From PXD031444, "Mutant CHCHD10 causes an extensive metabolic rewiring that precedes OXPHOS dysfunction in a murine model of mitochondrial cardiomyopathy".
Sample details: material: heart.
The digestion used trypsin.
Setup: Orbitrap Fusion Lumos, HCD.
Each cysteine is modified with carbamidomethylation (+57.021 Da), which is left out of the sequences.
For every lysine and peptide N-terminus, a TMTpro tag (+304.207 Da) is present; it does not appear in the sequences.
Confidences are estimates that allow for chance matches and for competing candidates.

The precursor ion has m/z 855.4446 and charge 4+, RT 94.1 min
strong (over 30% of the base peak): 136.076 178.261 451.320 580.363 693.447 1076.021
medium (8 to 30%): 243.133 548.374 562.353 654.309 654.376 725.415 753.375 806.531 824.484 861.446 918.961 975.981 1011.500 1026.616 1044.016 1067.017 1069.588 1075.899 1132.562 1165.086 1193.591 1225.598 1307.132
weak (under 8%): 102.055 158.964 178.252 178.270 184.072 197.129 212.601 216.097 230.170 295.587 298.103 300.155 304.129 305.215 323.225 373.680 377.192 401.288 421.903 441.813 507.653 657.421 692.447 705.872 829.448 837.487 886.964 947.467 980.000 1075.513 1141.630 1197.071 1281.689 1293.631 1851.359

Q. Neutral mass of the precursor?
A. The m/z less the proton mass (1.00728), all multiplied by 4, is 3417.749 Da.

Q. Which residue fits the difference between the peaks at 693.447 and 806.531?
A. The peaks are 113.084 apart, matching leucine or isoleucine (L/I) with residue mass 113.084.

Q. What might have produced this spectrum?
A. {"DSM(ox)VLTWTRPVDDGGAEIEGYILEK": "90%"}

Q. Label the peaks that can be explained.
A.
m/z 102.055: imm. E
m/z 136.076: imm. Y
m/z 197.129: int PV
m/z 243.133: int EI
m/z 300.155: int IEG
m/z 305.215: whole tag
m/z 451.320: y_1
m/z 562.353: y_2-H2O
m/z 580.363: y_2
m/z 654.309: b_3
m/z 693.447: y_3
m/z 705.872: b_9++
m/z 753.375: b_4
m/z 806.531: y_4
m/z 861.446: b_12++
m/z 918.961: b_13++
m/z 947.467: b_14++
m/z 975.981: b_15++
m/z 1011.500: b_16++
m/z 1026.616: y_6
m/z 1067.017: b_17-H2O++
m/z 1076.021: b_17++
m/z 1132.562: b_18++
m/z 1225.598: b_20++
m/z 1307.132: b_21++

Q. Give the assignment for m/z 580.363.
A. What appears at m/z 580.363 is y_2, namely the last 2 residues (EK), charge 1+.

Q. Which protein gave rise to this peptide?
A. Titin (Ttn, A2ASS6), residues 26705 to 26729.

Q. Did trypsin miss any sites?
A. No, none.